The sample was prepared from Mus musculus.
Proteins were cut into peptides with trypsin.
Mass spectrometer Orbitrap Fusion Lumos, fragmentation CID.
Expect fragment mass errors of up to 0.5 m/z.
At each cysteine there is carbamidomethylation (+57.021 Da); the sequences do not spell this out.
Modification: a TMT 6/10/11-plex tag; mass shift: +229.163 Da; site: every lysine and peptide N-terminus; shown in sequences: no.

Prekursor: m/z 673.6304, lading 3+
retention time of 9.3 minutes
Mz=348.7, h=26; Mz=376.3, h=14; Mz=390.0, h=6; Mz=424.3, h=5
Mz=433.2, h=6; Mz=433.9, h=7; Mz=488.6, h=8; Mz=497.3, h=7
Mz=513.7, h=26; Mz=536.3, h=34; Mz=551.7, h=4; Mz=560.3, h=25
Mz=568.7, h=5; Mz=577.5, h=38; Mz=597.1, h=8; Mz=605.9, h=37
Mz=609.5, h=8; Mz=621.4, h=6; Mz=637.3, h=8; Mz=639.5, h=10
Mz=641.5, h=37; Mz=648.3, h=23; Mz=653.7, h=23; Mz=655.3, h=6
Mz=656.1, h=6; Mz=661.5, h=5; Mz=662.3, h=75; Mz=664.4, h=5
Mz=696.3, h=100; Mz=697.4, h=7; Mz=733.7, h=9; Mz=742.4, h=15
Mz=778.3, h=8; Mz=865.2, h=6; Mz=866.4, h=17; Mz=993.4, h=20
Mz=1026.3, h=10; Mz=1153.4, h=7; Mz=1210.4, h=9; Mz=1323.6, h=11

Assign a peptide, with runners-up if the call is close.
CCNNSQCGICCK, secure

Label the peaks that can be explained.
376.3,y1
536.3,y2
696.3,y3
348.7,y3++
866.4,y5
433.9,y5++
1026.3,y6
513.7,y6++
621.4,y8++
664.4,b3
778.3,b4
865.2,b5
993.4,b6
497.3,b6++
1153.4,b7
577.5,b7++
1210.4,b8
605.9,b8++
1323.6,b9
662.3,b9++
742.4,b10++
653.7,b9-H2O++ or b9-NH3++
697.4,y3 isotope

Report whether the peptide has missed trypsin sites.
It has none.

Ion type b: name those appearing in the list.
b3, b4, b5, b6, b7, b8, b9 and b10.

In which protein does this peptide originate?
Hepcidin (Hamp, Q9EQ21), residues 71 to 82.